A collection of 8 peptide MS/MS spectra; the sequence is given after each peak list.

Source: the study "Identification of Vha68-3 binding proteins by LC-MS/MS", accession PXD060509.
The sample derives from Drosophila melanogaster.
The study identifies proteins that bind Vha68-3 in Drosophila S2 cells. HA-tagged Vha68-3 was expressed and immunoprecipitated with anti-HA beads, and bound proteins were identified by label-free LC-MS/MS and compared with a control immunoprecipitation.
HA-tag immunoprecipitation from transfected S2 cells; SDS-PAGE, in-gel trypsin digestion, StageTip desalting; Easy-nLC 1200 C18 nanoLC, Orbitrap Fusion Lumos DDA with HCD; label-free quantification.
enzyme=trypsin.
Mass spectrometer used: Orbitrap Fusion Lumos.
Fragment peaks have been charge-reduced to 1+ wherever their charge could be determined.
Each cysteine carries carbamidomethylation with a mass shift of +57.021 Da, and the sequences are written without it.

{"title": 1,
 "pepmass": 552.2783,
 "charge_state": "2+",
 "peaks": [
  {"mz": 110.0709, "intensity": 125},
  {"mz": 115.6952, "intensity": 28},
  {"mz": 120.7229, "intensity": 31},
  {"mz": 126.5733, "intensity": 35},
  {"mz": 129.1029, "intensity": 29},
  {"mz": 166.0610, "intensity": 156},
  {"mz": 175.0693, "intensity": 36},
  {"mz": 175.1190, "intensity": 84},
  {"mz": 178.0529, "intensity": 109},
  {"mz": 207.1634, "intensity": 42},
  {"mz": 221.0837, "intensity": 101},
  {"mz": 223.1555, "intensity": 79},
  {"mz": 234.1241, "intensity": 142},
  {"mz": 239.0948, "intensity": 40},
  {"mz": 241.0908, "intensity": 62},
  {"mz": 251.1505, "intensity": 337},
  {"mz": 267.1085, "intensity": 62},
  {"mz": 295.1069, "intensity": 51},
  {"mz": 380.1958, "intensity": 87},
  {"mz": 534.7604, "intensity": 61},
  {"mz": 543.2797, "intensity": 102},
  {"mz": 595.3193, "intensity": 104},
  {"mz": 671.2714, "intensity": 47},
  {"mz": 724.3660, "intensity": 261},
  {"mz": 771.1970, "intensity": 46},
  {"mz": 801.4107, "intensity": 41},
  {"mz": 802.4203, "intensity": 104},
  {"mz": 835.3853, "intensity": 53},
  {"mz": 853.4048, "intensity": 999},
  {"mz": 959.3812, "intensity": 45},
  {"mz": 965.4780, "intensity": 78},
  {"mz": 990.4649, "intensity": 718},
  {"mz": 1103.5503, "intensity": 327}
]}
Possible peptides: {"LHEEGSIYR": 0.99}
Intensity explained: 69% | Bonds covered: 5 of 8 | Neutral mass: 1102.542 Da
Annotation:
110.07,immonium H
175.12,y(1)
223.16,a(2)
251.15,b(2)
267.11,internal HE
380.20,b(3)
595.32,y(5)
724.37,y(6)
853.40,y(7)
990.46,y(8)
1103.55,p

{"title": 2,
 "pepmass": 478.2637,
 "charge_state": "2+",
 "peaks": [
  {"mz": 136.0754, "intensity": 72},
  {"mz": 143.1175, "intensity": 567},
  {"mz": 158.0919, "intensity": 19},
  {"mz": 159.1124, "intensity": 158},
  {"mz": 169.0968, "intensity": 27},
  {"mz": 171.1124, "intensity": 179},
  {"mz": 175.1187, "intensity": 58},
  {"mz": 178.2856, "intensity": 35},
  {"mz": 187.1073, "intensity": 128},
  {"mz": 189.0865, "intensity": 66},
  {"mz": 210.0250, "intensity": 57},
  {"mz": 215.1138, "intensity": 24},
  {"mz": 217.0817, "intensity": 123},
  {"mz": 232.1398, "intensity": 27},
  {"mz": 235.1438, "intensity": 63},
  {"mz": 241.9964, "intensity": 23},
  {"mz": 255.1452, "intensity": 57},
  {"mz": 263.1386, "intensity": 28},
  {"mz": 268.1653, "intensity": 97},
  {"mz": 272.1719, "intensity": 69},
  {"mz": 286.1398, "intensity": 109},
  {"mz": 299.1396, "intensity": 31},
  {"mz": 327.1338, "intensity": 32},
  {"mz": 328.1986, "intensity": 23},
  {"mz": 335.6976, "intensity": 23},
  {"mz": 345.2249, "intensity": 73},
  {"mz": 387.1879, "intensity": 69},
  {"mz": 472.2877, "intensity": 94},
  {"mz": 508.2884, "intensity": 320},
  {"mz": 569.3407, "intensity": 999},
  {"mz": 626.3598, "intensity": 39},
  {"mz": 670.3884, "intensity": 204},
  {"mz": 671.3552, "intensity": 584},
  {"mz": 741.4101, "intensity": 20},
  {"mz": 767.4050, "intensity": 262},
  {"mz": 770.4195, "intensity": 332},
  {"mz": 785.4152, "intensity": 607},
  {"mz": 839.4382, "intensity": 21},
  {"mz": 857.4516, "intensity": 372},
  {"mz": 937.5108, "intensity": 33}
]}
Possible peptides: {"GIDTPSLPR": 0.99}
Intensity explained: 57% | Bonds covered: 6 of 8 | Source protein: H(+)-transporting two-sector ATPase (Vha68-3, Q9VK47) | Protein positions: 243-251 | Neutral mass: 954.513 Da
Annotation:
143.12,a(2)
158.09,y(1)-NH3
171.11,b(2)
175.12,y(1)
189.09,internal DT-CO
217.08,internal DT
255.15,y(2)-NH3
272.17,y(2)
286.14,b(3)
335.70,y(6)^2
387.19,b(4)
472.29,y(4)
569.34,y(5)
670.39,y(6)
767.41,y(7)-H2O
785.42,y(7)

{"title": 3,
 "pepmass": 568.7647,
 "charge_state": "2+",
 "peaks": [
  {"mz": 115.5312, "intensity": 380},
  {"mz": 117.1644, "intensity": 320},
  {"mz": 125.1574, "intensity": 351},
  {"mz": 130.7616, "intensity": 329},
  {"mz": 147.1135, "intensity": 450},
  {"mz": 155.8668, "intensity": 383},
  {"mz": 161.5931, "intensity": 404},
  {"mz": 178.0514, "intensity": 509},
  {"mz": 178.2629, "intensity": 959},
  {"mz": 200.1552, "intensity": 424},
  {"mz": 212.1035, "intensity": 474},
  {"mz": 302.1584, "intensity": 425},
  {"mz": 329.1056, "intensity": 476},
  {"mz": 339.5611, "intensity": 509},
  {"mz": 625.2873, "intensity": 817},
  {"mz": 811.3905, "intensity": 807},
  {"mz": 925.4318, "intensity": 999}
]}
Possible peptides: {"NPNSVEDAYK": 0.90}
Intensity explained: 39% | Bonds covered: 4 of 9 | Source protein: Gag protein (gag, Q9NHF8) | Protein positions: 168-177 | Neutral mass: 1135.515 Da
Annotation:
147.11,y(1)
212.10,b(2)
625.29,y(5)
811.39,y(7)
925.43,y(8)

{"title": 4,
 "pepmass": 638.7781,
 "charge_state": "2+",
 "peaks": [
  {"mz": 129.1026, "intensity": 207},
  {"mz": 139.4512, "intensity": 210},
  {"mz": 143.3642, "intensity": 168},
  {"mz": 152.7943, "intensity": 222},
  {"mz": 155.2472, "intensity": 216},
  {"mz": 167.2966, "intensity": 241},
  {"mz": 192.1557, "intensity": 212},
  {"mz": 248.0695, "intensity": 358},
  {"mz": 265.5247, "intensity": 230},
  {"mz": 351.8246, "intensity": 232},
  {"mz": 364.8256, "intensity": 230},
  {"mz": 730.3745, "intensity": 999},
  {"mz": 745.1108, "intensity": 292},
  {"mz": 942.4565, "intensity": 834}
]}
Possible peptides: {"CSSPDPIESER": 0.90}
Intensity explained: 47% | Bonds covered: 3 of 10 | Neutral mass: 1275.542 Da
Annotation:
248.07,b(2)
730.37,y(6)
942.46,y(8)

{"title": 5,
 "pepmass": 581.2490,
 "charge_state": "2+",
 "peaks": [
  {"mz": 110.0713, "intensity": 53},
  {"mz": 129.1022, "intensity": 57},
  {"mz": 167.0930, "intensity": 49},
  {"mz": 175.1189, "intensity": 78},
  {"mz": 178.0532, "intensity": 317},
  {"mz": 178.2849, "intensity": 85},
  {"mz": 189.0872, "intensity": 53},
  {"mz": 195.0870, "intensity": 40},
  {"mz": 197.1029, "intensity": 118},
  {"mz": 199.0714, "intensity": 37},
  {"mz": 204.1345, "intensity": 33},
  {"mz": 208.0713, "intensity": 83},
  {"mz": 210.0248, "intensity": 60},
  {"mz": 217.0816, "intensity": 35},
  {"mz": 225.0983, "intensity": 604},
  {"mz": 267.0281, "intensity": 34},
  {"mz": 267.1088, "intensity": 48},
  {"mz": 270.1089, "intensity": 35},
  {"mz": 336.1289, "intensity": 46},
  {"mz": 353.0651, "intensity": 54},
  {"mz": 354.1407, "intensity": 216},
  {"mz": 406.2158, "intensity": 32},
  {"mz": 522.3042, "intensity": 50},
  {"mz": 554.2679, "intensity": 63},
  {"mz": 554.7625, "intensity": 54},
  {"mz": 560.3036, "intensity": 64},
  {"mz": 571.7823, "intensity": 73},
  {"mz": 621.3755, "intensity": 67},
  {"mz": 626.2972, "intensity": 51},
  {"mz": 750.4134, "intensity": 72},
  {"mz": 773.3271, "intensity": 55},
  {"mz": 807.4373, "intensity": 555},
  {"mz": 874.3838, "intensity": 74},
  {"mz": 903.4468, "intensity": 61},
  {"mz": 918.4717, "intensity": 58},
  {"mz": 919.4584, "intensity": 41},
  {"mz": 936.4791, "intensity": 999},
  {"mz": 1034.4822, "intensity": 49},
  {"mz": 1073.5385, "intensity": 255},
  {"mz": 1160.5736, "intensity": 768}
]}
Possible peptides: {"DTATM[+15.9949]GYMAGK": 0.90}
Intensity explained: 8% | Bonds covered: 6 of 10 | Source protein: Heat shock protein 83 (Hsp83, P02828) | Protein positions: 606-616 | Neutral mass: 1160.483 Da
Annotation:
129.10,y(1)-H2O
189.09,a(2)
199.07,b(2)-H2O
204.13,y(2)
217.08,b(2)
270.11,b(3)-H2O
406.22,y(4)
626.30,y(6)
773.33,y(7)
874.38,y(8)

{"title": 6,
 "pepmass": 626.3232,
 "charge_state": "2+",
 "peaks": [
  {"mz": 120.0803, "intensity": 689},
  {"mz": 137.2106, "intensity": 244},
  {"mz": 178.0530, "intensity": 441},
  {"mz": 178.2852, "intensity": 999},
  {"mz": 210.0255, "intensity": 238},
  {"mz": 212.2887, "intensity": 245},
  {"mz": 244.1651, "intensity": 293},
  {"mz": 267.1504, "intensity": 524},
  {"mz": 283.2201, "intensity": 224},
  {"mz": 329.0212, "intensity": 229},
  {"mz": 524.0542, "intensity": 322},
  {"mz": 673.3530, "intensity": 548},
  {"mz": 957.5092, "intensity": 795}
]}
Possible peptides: {"FFGNLSVDQPK": 0.90}
Intensity explained: 49% | Bonds covered: 3 of 10 | Source protein: PTB domain-containing adapter protein ced-6 (ced-6, Q7JUY7) | Protein positions: 93-103 | Neutral mass: 1250.632 Da
Annotation:
120.08,immonium F
244.17,y(2)
267.15,a(2)
673.35,y(6)
957.51,y(9)

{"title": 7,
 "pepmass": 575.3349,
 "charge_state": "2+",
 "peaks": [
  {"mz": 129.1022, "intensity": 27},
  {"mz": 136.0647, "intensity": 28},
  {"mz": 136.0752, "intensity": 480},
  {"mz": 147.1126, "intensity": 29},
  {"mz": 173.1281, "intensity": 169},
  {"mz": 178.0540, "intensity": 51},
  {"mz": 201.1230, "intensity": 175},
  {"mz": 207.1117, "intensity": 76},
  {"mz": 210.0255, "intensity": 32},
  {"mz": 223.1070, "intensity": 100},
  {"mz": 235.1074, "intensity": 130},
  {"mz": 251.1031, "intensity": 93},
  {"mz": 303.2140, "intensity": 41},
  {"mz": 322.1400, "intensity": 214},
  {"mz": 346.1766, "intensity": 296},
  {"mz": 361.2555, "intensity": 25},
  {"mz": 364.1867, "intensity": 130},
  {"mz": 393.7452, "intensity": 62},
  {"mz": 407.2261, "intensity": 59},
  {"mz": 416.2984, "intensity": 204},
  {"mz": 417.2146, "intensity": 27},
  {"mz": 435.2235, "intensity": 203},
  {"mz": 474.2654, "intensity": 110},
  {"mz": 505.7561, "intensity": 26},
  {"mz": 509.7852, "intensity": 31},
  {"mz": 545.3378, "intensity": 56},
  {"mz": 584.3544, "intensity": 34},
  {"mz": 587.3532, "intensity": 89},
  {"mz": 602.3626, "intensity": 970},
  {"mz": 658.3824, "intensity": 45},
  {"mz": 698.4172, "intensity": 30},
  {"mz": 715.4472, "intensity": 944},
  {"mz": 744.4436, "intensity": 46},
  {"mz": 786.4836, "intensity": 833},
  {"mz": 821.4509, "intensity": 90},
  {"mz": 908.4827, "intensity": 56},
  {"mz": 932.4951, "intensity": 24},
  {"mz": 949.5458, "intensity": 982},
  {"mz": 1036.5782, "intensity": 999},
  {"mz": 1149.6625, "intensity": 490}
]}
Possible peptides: {"ISYALGEIRK": 0.99}
Intensity explained: 93% | Bonds covered: 9 of 9 | Source protein: QKR58E-1 (qkr58E-1, O44435) | Protein positions: 201-210 | Neutral mass: 1148.655 Da
Annotation:
129.10,y(1)-H2O
136.08,immonium Y
147.11,y(1)
173.13,a(2)
201.12,b(2)
207.11,internal YA-CO
223.11,internal SY-CO
235.11,internal YA
251.10,internal SY
303.21,y(2)
322.14,internal SYA
346.18,b(3)-H2O
364.19,b(3)
393.75,y(7)^2
407.23,a(4)
416.30,y(3)
417.21,b(4)-H2O
435.22,b(4)
509.79,y(9)-H2O^2
545.34,y(4)
584.35,y(5)-H2O
602.36,y(5)
698.42,y(6)-NH3
715.45,y(6)
786.48,y(7)
949.55,y(8)
1036.58,y(9)
1149.66,p

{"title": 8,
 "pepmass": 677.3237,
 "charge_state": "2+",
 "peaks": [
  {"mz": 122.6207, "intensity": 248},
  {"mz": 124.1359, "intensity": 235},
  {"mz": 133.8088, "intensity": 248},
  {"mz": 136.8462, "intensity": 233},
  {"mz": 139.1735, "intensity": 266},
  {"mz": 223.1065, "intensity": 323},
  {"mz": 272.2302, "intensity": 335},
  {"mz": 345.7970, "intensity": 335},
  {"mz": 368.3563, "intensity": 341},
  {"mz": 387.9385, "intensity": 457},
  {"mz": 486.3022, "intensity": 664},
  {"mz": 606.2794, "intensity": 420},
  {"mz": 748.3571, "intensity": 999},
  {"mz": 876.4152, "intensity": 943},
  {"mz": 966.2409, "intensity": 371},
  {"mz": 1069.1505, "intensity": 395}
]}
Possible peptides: {"SYNLQAASDSAAR": 0.90}
Intensity explained: 39% | Bonds covered: 3 of 12 | Neutral mass: 1352.633 Da
Annotation:
223.11,a(2)
606.28,b(5)
748.36,b(7)
876.42,y(9)